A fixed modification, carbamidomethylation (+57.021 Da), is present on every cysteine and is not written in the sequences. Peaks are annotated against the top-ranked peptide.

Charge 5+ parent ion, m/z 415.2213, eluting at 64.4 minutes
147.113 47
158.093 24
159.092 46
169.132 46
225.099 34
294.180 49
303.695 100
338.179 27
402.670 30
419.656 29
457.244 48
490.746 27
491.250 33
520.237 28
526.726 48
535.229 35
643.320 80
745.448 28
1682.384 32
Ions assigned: 147.113 y1 +K; 294.180 y2 +F; 457.244 y3 +Y; 643.320 y4 +W; 490.746 y7++ +SHI; 338.179 int. SHI; 159.092 imm. W; 491.250 y7++ iso1
Ranked matches: {"M(+15.99)GHIELKAPVSHIWYFK": "90%"}
Mods: oxidation on M1; Calculated mass: 2071.0713 Da; Bond coverage: 5 of 16; Protein match: DNA-directed RNA polymerase subunit beta' (rpoC, Q8DS47); Species: Streptococcus mutans; Stretches of unproven order: M1-V10, S11-I13

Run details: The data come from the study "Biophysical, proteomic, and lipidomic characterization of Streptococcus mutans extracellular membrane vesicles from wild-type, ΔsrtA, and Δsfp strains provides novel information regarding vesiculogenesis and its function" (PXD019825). The sample under study is from Streptococcus mutans serotype C. The sample: material: cytoplasmic membrane; medium: Terleckyj defined medium; genotype: sfp deletion. Proteolysis: trypsin. The experiment used Q Exactive HF as its mass spectrometer.